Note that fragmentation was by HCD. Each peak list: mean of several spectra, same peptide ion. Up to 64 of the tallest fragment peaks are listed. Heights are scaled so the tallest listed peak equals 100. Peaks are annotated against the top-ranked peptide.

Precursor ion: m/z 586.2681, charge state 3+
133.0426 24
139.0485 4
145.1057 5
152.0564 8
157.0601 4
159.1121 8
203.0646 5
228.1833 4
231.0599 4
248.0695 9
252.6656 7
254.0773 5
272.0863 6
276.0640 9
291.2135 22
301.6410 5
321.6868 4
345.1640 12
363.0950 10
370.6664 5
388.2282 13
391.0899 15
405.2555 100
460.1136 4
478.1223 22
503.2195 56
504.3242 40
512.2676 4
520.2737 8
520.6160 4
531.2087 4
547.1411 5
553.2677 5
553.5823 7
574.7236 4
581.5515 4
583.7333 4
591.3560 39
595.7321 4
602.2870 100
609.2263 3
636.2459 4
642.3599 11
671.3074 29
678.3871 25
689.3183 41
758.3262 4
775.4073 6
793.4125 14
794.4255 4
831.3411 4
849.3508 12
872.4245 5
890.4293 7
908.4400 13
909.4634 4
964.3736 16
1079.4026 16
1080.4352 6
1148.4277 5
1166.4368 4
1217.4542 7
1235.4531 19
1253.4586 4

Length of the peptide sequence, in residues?
Peptide length = 13 residues.

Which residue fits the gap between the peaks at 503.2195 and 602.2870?
Gap: 99.0675 | Match: valine (V) | Residue mass: 99.0684

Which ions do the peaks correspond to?
mz,ion
291.2135,y1 +K(+144.10)
405.2555,y2 +N
504.3242,y3 +V
252.6656,y3 2+
591.3560,y4 +S
678.3871,y5 +S
793.4125,y6 +D
908.4400,y7 +D
503.2195,b3 +(+144.10)-QDD
602.2870,b4 +V
689.3183,b5 +S
849.3508,b6 +C(+57.02)
964.3736,b7 +D
1079.4026,b8 +D
1166.4368,b9 +S
1253.4586,b10 +S
388.2282,y2-NH3
775.4073,y6-H2O
890.4293,y7-H2O
671.3074,b5-H2O
831.3411,b6-H2O
1148.4277,b9-H2O
1235.4531,b10-H2O
203.0646,int DS
231.0599,int DD
248.0695,int SC(+57.02)
276.0640,int C(+57.02)D
363.0950,int SC(+57.02)D
391.0899,int C(+57.02)DD
478.1223,int SC(+57.02)DD
133.0426,imm. C(cam)
145.1057,intact tag
794.4255,y6 M+1

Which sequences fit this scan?
(+144.10)-QDDVSC(+57.02)DDSSVNK(+144.10), secure

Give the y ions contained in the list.
y1, y2, y3, y4, y5, y6 and y7.

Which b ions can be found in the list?
b3, b4, b5, b6, b7, b8, b9 and b10.

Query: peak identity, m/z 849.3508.
That peak, m/z 849.3508, is b6: the first 6 residues (QDDVSC), charge 1+.